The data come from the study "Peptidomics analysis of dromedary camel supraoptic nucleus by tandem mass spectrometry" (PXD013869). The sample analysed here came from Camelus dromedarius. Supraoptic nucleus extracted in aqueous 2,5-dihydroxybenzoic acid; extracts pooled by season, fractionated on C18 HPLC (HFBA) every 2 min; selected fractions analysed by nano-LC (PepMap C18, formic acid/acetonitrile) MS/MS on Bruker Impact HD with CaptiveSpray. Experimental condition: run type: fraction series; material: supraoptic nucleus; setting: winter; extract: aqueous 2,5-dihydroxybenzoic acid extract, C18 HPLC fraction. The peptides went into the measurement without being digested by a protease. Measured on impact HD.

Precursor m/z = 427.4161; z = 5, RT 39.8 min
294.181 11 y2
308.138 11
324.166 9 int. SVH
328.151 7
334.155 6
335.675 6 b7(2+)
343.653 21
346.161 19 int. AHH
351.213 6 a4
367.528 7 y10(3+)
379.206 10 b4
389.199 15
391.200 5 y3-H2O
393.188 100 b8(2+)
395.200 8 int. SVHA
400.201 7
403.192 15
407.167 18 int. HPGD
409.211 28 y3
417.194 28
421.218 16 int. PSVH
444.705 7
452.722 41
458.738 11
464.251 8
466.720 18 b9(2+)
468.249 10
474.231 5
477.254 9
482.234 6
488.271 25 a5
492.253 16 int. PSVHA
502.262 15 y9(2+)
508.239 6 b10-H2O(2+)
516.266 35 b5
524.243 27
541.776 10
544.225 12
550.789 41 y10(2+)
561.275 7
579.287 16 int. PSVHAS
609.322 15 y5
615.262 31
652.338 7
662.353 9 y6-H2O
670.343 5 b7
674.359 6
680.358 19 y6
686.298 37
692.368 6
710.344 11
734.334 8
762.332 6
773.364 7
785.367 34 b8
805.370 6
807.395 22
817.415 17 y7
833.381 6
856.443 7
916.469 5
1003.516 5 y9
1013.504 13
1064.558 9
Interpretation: VAAHHPGDFTPSVHASLDKF 99%
Modifications: none
Chemical formula: C97H141N27O28
Theoretical neutral mass: 2132.0439 Da
Error: +0.1 ppm
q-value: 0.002
Measured neutral mass: 2132.044 Da
Residues whose order the peaks leave open: V1-H4, P6-G7, S12-V13, S16-L17, K19-F20